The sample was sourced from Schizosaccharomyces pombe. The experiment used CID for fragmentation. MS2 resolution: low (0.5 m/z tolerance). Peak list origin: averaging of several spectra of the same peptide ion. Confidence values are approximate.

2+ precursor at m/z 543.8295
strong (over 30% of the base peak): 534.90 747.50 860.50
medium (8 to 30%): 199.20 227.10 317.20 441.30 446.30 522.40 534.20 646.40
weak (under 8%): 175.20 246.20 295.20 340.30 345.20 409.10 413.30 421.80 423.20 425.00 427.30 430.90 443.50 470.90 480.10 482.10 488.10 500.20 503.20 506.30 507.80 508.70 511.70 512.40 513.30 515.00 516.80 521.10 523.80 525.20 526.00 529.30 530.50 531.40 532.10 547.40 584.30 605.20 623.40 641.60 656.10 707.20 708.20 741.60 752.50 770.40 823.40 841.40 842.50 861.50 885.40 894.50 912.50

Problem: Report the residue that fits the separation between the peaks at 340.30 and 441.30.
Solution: That is a gap of 101.00, so it matches threonine (T) (residue mass 101.05).

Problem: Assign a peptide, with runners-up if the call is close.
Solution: {"IILTVTEAAR": "very high"}

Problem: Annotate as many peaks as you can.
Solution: 175.20 y1, 246.20 y2, 317.20 y3, 446.30 y4, 547.40 y5, 646.40 y6, 747.50 y7, 860.50 y8, 227.10 b2, 340.30 b3, 441.30 b4, 770.40 b7, 912.50 b9, 529.30 y5-H2O, 522.40 b5-H2O, 623.40 b6-H2O, 752.50 b7-H2O, 894.50 b9-H2O, 199.20 a2, 512.40 a5, 534.90 precursor-H2O++, 861.50 y8 isotope

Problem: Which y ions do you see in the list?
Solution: y1, y2, y3, y4, y5, y6, y7 and y8.